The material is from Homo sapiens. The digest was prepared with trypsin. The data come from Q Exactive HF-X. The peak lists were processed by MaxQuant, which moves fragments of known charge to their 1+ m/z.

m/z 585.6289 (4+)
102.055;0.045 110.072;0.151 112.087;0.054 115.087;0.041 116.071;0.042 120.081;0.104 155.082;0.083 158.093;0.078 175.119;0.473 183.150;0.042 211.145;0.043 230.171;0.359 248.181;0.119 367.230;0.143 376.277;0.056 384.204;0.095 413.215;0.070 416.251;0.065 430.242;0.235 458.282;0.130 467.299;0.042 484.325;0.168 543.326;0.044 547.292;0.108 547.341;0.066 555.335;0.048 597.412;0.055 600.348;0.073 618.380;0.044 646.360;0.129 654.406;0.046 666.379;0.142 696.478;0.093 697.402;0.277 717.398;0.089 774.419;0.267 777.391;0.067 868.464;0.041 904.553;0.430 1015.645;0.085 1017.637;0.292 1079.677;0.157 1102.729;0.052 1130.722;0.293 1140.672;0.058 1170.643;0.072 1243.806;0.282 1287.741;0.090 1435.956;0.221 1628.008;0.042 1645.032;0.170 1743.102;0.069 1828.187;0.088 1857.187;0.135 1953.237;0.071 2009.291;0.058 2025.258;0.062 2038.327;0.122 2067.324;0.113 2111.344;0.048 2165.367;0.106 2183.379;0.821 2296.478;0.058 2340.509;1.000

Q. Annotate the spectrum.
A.
- 175.119: y1
- 904.553: b4
- 230.171: cleaved tag
- 1130.722: b6
- 1017.637: b5
- 1243.806: b7
- 1435.956: y12
- 484.325: y4
- 1079.677: y9-NH3
- 120.081: immonium F
- 696.478: y6
- 158.093: y1-NH3
- 1953.237: b13
- 1743.102: b11
- 2009.291: y15
- 597.412: y5
- 112.087: immonium R-NH3
- 1102.729: a6
- 467.299: y4-NH3

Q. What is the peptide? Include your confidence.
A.
  [TMT6plex]-TTK[TMT6plex]DIILPFRVIPLVR (near certain)

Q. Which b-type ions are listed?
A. b4, b5, b6, b7, b11 and b13.

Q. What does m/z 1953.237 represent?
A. Assignment for m/z 1953.237: b13, i.e. the first 13 residues (TTKDIILPFRVIP), charge 1+.

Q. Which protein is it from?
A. AP-2 complex subunit mu (AP2M1, Q96CW1), residues 279 to 294.